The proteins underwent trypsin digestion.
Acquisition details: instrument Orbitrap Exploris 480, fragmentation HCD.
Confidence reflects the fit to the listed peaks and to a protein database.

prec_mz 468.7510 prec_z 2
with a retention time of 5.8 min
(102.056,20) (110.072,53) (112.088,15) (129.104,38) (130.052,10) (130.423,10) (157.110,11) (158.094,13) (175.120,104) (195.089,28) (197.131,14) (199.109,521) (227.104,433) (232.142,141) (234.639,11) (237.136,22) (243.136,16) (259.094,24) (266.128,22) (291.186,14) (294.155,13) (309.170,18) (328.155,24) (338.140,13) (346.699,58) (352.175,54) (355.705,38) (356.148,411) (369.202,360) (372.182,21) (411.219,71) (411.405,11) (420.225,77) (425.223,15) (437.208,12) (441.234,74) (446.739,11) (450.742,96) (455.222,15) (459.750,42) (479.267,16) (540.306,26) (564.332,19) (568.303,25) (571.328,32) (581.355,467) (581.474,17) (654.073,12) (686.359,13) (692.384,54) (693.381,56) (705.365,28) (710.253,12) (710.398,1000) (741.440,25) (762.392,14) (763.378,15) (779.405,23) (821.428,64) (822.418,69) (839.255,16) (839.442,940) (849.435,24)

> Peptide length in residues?
8 amino acid residues.

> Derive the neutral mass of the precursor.
Subtract 1.00728 from the m/z and multiply the result by 2: 935.487 Da.

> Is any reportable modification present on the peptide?
No, none.

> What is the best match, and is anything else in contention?
PEEIVHGR - 99%

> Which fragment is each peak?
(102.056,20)[immonium E] (110.072,53)[immonium H] (112.088,15)[immonium R-NH3] (129.104,38)[?] (130.052,10)[?] (130.423,10)[?] (157.110,11)[y1-H2O] (158.094,13)[y1-NH3] (175.120,104)[y1] (195.089,28)[HG internal] (197.131,14)[?] (199.109,521)[a2] (227.104,433)[b2] (232.142,141)[y2] (234.639,11)[y4++] (237.136,22)[VH internal] (243.136,16)[EI internal] (259.094,24)[EE internal] (266.128,22)[?] (291.186,14)[?] (294.155,13)[VHG internal] (309.170,18)[?] (328.155,24)[a3] (338.140,13)[b3-H2O] (346.699,58)[y6-H2O++] (352.175,54)[y3-NH3] (355.705,38)[y6++] (356.148,411)[b3] (369.202,360)[y3] (372.182,21)[?] (411.219,71)[y7-H2O++] (411.405,11)[?] (420.225,77)[y7++] (425.223,15)[?] (437.208,12)[?] (441.234,74)[?] (446.739,11)[?] (450.742,96)[?] (455.222,15)[?] (459.750,42)[parent-H2O++] (479.267,16)[EIVH internal] (540.306,26)[a5] (564.332,19)[y5-NH3] (568.303,25)[b5] (571.328,32)[?] (581.355,467)[y5] (581.474,17)[?] (654.073,12)[?] (686.359,13)[?] (692.384,54)[y6-H2O] (693.381,56)[?] (705.365,28)[b6] (710.253,12)[?] (710.398,1000)[y6] (741.440,25)[?] (762.392,14)[?] (763.378,15)[?] (779.405,23)[?] (821.428,64)[y7-H2O] (822.418,69)[y7-NH3] (839.255,16)[?] (839.442,940)[y7] (849.435,24)[?]

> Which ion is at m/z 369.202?
That's y3 at m/z 369.202, in other words the last 3 residues (HGR), charge 1+.